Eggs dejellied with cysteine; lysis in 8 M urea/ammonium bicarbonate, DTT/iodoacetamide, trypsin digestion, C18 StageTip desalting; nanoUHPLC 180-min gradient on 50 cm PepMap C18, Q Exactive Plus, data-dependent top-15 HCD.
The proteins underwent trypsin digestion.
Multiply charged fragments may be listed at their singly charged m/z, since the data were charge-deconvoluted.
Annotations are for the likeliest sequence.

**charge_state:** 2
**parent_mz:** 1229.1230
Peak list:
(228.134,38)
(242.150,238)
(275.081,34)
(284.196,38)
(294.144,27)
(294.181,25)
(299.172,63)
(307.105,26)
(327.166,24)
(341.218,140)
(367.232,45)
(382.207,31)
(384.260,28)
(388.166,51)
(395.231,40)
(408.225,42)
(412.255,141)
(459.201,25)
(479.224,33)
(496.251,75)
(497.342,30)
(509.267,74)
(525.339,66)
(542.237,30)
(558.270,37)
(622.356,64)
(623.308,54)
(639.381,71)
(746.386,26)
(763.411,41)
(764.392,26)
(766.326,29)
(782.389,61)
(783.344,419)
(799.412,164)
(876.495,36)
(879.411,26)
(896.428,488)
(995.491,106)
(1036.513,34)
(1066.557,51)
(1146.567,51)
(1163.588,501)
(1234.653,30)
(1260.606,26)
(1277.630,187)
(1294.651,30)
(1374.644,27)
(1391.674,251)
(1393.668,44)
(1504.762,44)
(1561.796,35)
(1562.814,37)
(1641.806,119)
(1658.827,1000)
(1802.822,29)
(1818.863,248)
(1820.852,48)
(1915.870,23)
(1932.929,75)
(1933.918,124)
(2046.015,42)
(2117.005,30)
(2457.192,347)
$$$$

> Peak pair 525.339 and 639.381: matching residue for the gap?
The distance between the peaks is 114.042, which fits the residue mass of asparagine (N), 114.043.

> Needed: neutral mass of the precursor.
With 1.00728 as the proton mass, (m/z − 1.00728) × 2 = 2456.231 Da.

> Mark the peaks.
[(294.181, "y2+ +FK"), (408.225, "y3+ +N"), (509.267, "y4+ +T"), (623.308, "y5+ +N"), (783.344, "y6+ +C[+57.0215]"), (896.428, "y7+ +I"), (995.491, "y8+ +V"), (1163.588, "y10+ +PA"), (1277.630, "y11+ +N"), (1391.674, "y12+ +N"), (1504.762, "y13+ +I"), (1658.827, "y15+ +PG"), (1818.863, "y16+ +C[+57.0215]"), (2117.005, "y19+ +ALN"), (242.150, "b2+ +LQ"), (341.218, "b3+ +V"), (412.255, "b4+ +A"), (525.339, "b5+ +L"), (639.381, "b6+ +N"), (799.412, "b7+ +C[+57.0215]"), (1066.557, "b10+ +PGI"), (1294.651, "b12+ +NN"), (1561.796, "b15+ +PAV"), (766.326, "y6-NH3+"), (879.411, "y7-NH3+"), (1146.567, "y10-NH3+"), (1260.606, "y11-NH3+"), (1374.644, "y12-NH3+"), (1641.806, "y15-NH3+"), (1915.870, "y17-NH3+"), (395.231, "b4-NH3+"), (622.356, "b6-NH3+"), (782.389, "b7-NH3+"), (384.260, "a4+"), (497.342, "a5+"), (228.134, "int. QV"), (275.081, "int. NC[+57.0215]"), (284.196, "int. VAL"), (299.172, "int. QVA"), (382.207, "int. PGIN"), (388.166, "int. LNC[+57.0215]"), (459.201, "int. ALNC[+57.0215]"), (496.251, "int. PGINN")]

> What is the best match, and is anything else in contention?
{"LQVALNC[+57.0215]PGINNPAVIC[+57.0215]NTNFK": "high"}